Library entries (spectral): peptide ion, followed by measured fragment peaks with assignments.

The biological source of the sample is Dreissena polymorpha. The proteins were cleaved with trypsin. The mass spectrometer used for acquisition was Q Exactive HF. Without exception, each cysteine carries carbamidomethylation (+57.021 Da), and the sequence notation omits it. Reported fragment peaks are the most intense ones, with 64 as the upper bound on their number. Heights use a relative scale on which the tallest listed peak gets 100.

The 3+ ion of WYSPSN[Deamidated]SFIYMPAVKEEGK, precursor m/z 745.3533
```text
156.081|13
157.097|12 [SP-CO internal]
159.091|43 [imm. W]
169.097|15 [PA internal]
170.060|11
185.092|17 [SP internal]
186.124|6 [y_2-H2O]
187.087|5
204.134|11 [y_2]
228.171|5 [VK internal]
248.107|7
250.122|14
260.107|17
268.165|16 [PAV internal]
277.130|11
300.121|7 [PSN[Deamidated] internal]
305.128|39
315.164|8 [y_3-H2O]
322.155|61 [a_2]
333.123|10
333.177|5 [y_3]
341.146|7
350.150|18 [b_2]
358.173|15
369.138|7
374.150|7
387.145|10
396.262|8 [PAVK internal]
402.146|8
414.269|20
420.155|8
429.240|20 [y_8++]
437.179|12 [b_3]
444.208|6 [y_4-H2O]
462.220|14 [y_4]
507.292|6
516.206|8
525.307|8 [PAVKE internal]
545.313|6
590.316|24 [y_5]
619.306|5
647.304|8 [PSN[Deamidated]SFI internal]
654.346|11 [PAVKEE internal]
666.342|6
689.388|14 [y_6]
708.377|13
711.369|7
716.324|6
734.337|5
760.427|8 [y_7]
810.371|5
821.460|10
839.466|8 [y_8-H2O]
857.473|100 [y_8]
861.416|7
880.391|5
899.439|8 [y_16++]
942.957|5 [y_17++]
960.490|9
988.513|27 [y_9]
1151.578|31 [y_10]
1230.617|5
1264.661|10 [y_11]
1411.732|8 [y_12]
```
Certainty: fairly high, 90%

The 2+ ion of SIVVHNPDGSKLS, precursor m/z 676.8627
```text
110.072|100 [imm. H]
120.081|10
129.102|69
130.086|2
147.112|5
157.134|15
173.128|26 [a_2]
175.119|6
185.129|17
195.087|4
197.165|4
201.123|27 [b_2]
209.140|4
213.775|4
216.134|4
219.134|2 [y_2]
223.155|4
231.124|2
237.134|6
240.135|3
242.186|10
249.097|2
251.150|4
252.109|8
300.191|15 [b_3]
336.200|3 [VVH internal]
351.176|2 [VHN internal]
389.215|8
402.244|2
423.738|2
450.245|4 [VVHN internal]
483.145|5
485.234|5 [PDGSK internal]
491.287|3 [y_5]
500.246|2
508.324|2 [a_5]
515.329|4
517.270|3
528.294|9
536.317|7 [b_5]
537.331|4
555.353|2
580.308|5
624.341|2 [b_12++]
626.382|3
650.364|10 [b_6]
703.362|11 [y_7]
709.412|8
710.405|4
727.410|20
736.336|2
798.449|17
799.441|5
817.403|6 [y_8]
909.480|4
927.494|20
954.458|5 [y_9]
988.485|4 [b_10-H2O]
1006.494|3 [b_10]
1053.529|4 [y_10]
1055.576|11
1108.484|2
1152.599|2 [y_11]
1168.658|4
```
Certainty: high, 99%